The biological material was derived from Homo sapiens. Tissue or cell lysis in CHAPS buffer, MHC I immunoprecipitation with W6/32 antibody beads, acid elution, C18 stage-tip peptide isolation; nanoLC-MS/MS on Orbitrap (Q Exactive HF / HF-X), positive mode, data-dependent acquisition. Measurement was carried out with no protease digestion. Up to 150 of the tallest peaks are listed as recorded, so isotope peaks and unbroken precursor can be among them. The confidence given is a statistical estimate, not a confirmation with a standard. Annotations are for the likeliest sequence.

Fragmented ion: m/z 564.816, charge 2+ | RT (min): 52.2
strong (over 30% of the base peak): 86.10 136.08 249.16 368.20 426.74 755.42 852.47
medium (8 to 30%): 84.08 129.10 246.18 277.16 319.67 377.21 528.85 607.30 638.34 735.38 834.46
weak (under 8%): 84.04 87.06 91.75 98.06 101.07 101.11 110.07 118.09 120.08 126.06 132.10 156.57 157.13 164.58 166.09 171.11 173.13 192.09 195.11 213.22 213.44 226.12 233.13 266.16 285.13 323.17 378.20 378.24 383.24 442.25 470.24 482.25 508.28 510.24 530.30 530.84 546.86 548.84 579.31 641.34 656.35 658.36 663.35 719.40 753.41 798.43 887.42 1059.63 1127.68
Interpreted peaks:
  118.09 y1 +V
  246.18 y2 +K
  383.24 y3 +H
  658.36 y5 +QF
  755.42 y6 +P
  852.47 y7 +P
  426.74 y7++
  277.16 b2 +IY
  641.34 y5-NH3
  249.16 a2
  195.11 internal PP
  226.12 internal PQ
  266.16 internal HK
  285.13 internal FH
  323.17 internal PPQ
  470.24 internal PPQF
  607.30 internal PPQFH
  638.34 internal PQFHK
  84.04 immonium Q-NH3
  84.08 immonium K-NH3
  86.10 immonium L/I
  101.07 immonium Q
  101.11 immonium K
  110.07 immonium H
  120.08 immonium F
  136.08 immonium Y
Best candidate: IYPPQFHKV
Estimated probability: 0.99
PTMs: none | Share of listed intensity explained: 71% | Cleavages seen: 6 of 8 | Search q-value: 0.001 | Protein: Ankyrin repeat and SOCS box protein 4 (ASB4, Q9Y574)